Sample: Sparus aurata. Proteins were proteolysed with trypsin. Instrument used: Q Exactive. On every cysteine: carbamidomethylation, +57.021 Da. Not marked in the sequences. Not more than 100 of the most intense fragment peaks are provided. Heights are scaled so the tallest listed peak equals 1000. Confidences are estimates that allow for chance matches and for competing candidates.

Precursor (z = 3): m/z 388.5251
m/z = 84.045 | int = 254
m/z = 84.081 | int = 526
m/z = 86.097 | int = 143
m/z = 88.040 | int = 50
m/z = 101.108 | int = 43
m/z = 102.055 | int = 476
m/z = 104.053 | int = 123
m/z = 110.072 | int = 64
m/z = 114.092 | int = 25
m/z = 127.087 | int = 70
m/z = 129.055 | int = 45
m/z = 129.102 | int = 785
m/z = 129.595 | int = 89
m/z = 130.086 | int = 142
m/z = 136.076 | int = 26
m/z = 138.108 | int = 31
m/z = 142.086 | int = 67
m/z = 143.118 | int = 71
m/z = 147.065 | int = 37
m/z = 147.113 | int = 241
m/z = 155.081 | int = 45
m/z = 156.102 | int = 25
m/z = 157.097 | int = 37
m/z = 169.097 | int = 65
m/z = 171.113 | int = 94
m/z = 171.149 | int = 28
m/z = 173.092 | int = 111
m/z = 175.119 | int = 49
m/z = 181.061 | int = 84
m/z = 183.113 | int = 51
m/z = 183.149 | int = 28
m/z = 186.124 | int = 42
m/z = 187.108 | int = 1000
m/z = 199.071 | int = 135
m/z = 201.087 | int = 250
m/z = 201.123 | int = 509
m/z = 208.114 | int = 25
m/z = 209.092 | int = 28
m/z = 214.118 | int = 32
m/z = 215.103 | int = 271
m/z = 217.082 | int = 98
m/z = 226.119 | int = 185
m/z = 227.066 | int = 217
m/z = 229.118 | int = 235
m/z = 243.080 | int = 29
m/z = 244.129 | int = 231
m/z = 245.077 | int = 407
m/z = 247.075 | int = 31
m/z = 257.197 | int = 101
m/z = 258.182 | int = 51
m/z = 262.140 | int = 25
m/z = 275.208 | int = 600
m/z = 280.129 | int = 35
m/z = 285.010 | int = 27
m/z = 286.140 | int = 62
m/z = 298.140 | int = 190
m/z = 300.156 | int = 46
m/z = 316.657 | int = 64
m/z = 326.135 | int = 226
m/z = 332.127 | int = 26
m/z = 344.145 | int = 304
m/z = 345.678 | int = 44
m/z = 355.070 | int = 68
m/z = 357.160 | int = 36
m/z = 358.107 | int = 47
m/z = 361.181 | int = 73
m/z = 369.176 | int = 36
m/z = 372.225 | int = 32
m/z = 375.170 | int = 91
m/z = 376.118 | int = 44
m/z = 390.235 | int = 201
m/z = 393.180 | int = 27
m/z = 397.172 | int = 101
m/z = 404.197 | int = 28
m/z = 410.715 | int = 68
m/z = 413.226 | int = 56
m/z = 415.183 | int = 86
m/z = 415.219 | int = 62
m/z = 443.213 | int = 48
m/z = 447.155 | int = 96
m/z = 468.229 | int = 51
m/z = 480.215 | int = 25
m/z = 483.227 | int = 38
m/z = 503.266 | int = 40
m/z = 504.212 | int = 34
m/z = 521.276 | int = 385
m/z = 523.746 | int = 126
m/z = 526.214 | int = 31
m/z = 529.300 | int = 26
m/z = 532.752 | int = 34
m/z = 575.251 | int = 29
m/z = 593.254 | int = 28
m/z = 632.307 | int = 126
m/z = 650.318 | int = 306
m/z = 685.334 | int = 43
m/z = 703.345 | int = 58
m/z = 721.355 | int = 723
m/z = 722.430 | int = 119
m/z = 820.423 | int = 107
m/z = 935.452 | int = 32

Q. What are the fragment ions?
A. [(84.045, "immonium E-H2O"), (84.081, "immonium K-NH3"), (88.040, "immonium D"), (101.108, "immonium K"), (102.055, "immonium E"), (104.053, "immonium M"), (129.102, "y1-H2O"), (129.595, "y2-NH3^2"), (130.086, "y1-NH3"), (138.108, "y2^2"), (143.118, "internal VA-CO"), (147.113, "y1"), (171.113, "internal VA"), (173.092, "internal AE-CO"), (187.108, "y3-NH3^2"), (201.087, "internal AE"), (201.123, "a2"), (215.103, "internal DV"), (217.082, "internal ED-CO"), (227.066, "internal ED-H2O"), (229.118, "b2"), (244.129, "internal DK"), (245.077, "internal ED"), (247.075, "internal MD"), (257.197, "y2-H2O"), (258.182, "y2-NH3"), (275.208, "y2"), (286.140, "internal DVA"), (300.156, "internal VAE"), (316.657, "y5-H2O^2"), (326.135, "b3-H2O"), (332.127, "internal AEM"), (344.145, "b3"), (358.107, "internal EMD-H2O"), (361.181, "y6^2"), (372.225, "y3-H2O"), (375.170, "internal MDK"), (376.118, "internal EMD"), (390.235, "y3"), (410.715, "y7^2"), (415.183, "internal EDVA"), (415.219, "a4"), (443.213, "b4"), (447.155, "internal AEMD"), (468.229, "y8^2"), (503.266, "y4-H2O"), (504.212, "internal EMDK"), (521.276, "y4"), (523.746, "y9-H2O^2"), (532.752, "y9^2"), (632.307, "y5-H2O"), (650.318, "y5"), (703.345, "y6-H2O"), (721.355, "y6"), (820.423, "y7"), (935.452, "y8")]

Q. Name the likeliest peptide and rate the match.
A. VEDVAEMDKK (99%)

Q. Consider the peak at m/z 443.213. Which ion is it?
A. Identity of m/z 443.213: b4 - the first 4 residues (VEDV), charge 1+.

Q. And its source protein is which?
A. Alpha-1,4 glucan phosphorylase (PYGL, A0A671WE08), residues 714 to 723.